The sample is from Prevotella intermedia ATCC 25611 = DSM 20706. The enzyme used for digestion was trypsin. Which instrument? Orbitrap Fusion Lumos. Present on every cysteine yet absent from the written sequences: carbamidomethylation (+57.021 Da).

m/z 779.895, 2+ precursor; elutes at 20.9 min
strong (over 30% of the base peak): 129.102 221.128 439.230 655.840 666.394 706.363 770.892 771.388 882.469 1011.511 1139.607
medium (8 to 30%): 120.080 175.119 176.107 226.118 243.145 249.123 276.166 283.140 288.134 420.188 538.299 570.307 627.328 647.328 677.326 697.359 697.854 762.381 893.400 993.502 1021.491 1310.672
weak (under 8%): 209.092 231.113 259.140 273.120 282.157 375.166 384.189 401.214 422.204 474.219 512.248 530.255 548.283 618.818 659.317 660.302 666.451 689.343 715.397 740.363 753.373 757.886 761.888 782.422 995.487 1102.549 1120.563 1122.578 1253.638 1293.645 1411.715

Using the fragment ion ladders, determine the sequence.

For precursor m/z 779.895 and charge 2+: neutral mass 1557.775 Da.

The y series goes from the C-terminus, and its starting value is water plus a proton (19.018):
y1 175.119: +156.101 = R
y2 276.166: +101.047 = T
y3 439.230: +163.064 = Y
y4 538.299: +99.069 = V
y5 666.394: +128.095 = K
y7 882.469: +216.075 = a gap that could be D + T, or E + S
y8 1011.511: +129.042 = E
y9 1139.607: +128.096 = K
y10 1253.638: +114.031 = N
y11 1310.672: +57.034 = G
y12 1411.715: +101.043 = T
Between the last y ion and the whole peptide (MH+): 147.07 = F

b ladder as read from the N-terminus, with a proton (1.007) as the base:
b2 249.123: +248.116 = a gap that could be F + T
b4 420.188: +171.065 = a gap that could be G + N
b5 548.283: +128.095 = K
b6 677.326: +129.043 = E
b8 893.400: +216.074 = a gap that could be D + T, or E + S
b9 1021.491: +128.091 = K
b10 1120.563: +99.072 = V
How far from the last b ion to MH+ minus water? 420.21 = a gap, left open

So far the sequence reads FTGNKE<gap 216.074>KVYTR, with masses in place of the unread parts.

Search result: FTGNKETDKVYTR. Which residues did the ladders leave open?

216.074: TD, 216.075 by calculation
The whole peptide comes to 1557.779 Da, against 1557.775 measured.

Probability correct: 99%
Fragment annotation:
- 1011.511: y8
- 882.469: y7
- 771.388: parent-NH3++
- 666.394: y5
- 706.363: y12++
- 655.840: y11++
- 770.892: parent-H2O++
- 221.128: a2
- 1139.607: y9
- 439.230: y3
- 1310.672: y11
- 175.119: y1
- 249.123: b2
- 120.080: imm. F
- 538.299: y4
- 570.307: y9++
- 647.328: y11-NH3++
- 697.854: y12-NH3++
- 288.134: b3-H2O
- 993.502: y8-H2O
- 893.400: b8
- 697.359: y12-H2O++
- 276.166: y2
- 420.188: b4
- 677.326: b6
- 627.328: y10++
- 1021.491: b9
- 243.145: int(NK)
- 231.113: b2-H2O
- 659.317: b6-H2O
- 618.818: y10-NH3++
- 273.120: int(TGN)
- 548.283: b5
- 1253.638: y10
- 660.302: b6-NH3
- 1120.563: b10
- 1293.645: y11-NH3
- 259.140: y2-NH3
- 422.204: y3-NH3
- 1411.715: y12
- 1102.549: b10-H2O
- 401.214: int(TGNK)
- 474.219: int(KETD)
- 1122.578: y9-NH3